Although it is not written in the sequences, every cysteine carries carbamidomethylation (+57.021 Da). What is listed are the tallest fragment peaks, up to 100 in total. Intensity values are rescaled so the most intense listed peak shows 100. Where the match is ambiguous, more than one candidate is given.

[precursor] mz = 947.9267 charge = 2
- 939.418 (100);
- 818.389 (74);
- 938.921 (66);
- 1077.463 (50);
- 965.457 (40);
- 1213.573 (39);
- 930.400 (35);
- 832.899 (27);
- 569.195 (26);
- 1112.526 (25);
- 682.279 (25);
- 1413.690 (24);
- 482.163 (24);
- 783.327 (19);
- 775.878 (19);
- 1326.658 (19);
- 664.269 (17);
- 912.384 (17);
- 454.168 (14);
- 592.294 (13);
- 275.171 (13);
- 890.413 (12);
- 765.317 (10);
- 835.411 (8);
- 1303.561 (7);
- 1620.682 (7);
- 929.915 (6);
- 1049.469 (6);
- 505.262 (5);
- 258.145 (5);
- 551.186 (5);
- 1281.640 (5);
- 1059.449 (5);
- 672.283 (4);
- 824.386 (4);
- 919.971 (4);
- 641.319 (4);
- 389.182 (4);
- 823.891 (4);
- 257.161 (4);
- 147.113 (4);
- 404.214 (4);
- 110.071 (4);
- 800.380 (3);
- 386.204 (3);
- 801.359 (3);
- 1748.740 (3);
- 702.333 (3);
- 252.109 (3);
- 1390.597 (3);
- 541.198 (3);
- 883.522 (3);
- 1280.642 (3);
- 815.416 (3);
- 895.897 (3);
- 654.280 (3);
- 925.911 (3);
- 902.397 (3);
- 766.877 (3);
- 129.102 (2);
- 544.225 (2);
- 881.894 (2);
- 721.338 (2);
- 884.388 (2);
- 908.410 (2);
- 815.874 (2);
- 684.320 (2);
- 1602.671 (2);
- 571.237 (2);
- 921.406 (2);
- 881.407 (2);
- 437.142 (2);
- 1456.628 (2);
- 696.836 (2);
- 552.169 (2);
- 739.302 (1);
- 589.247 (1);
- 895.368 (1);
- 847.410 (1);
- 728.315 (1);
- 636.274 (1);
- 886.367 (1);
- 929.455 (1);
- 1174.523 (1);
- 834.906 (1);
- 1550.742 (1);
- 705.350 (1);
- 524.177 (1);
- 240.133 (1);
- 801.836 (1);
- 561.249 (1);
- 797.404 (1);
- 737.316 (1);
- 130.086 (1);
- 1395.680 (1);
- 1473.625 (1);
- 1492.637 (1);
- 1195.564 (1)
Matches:
1) DDNHSLTFFPESTEQK	confident
PTMs: none
Elemental formula: C82H119N21O31
Calculated mass: 1893.8381 Da
Error: +0.4 ppm
Matched intensity: 91%
Precursor neutral mass: 1893.839 Da
Residues the ladder does not order: none
Assignments:
mz,ion
110.071,imm H
129.102,y(1)-H2O
130.086,y(1)-NH3
147.113,y(1)
252.109,internal NH
257.161,y(2)-H2O
258.145,y(2)-NH3
275.171,y(2)
386.204,y(3)-H2O
404.214,y(3)
454.168,a(4)
482.163,b(4)
505.262,y(4)
541.198,a(5)
544.225,internal PESTE
551.186,b(5)-H2O
552.169,b(5)-NH3
569.195,b(5)
592.294,y(5)
654.280,a(6)
664.269,b(6)-H2O
672.283,internal PESTEQ
682.279,b(6)
721.338,y(6)
737.316,b(13)-H2O²⁺
765.317,b(7)-H2O
766.877,y(13)-H2O²⁺
775.878,y(13)²⁺
783.327,b(7)
800.380,y(7)-H2O
801.359,y(7)-NH3
801.836,b(14)-H2O²⁺
818.389,y(7)
823.891,y(14)-H2O²⁺
824.386,y(14)-NH3²⁺
832.899,y(14)²⁺
881.407,y(15)-H2O²⁺
881.894,y(15)-NH3²⁺
890.413,y(15)²⁺
902.397,a(8)
912.384,b(8)-H2O
930.400,b(8)
938.921,precursor-H2O²⁺
939.418,precursor-NH3²⁺
965.457,y(8)
1049.469,a(9)
1059.449,b(9)-H2O
1077.463,b(9)
1112.526,y(9)
1174.523,b(10)
1195.564,y(10)-H2O
1213.573,y(10)
1303.561,b(11)
1326.658,y(11)
1390.597,b(12)
1395.680,y(12)-H2O
1413.690,y(12)
1473.625,b(13)-H2O
1550.742,y(13)
1602.671,b(14)-H2O
1620.682,b(14)
1748.740,b(15)

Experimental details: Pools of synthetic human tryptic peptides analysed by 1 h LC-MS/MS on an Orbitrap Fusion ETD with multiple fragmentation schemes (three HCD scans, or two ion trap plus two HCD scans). The sample: run type: standard. Tandem mass spectra were obtained by HCD. No biological sample was used; the peptides were synthesised.